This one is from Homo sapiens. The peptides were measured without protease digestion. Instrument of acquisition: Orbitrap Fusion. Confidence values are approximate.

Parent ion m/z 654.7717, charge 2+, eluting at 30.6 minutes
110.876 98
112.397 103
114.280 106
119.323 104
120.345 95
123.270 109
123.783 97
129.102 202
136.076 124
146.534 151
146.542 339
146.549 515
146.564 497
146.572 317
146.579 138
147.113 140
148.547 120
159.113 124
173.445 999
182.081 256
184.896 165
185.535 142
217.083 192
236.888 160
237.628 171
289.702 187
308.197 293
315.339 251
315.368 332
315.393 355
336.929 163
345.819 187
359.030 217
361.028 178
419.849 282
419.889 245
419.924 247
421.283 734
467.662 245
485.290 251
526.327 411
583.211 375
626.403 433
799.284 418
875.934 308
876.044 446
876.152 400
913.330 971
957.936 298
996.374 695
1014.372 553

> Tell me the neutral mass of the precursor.
1307.529 Da, calculated as (m/z − 1.00728) × 2.

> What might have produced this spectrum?
SEDNHSENTLY
ID confidence: secure, 99%

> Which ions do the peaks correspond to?
136.076 [imm(Y)]; 182.081 [y1]; 217.083 [b2]; 583.211 [b5]; 799.284 [b7]; 913.330 [b8]; 996.374 [b9-H2O]; 1014.372 [b9]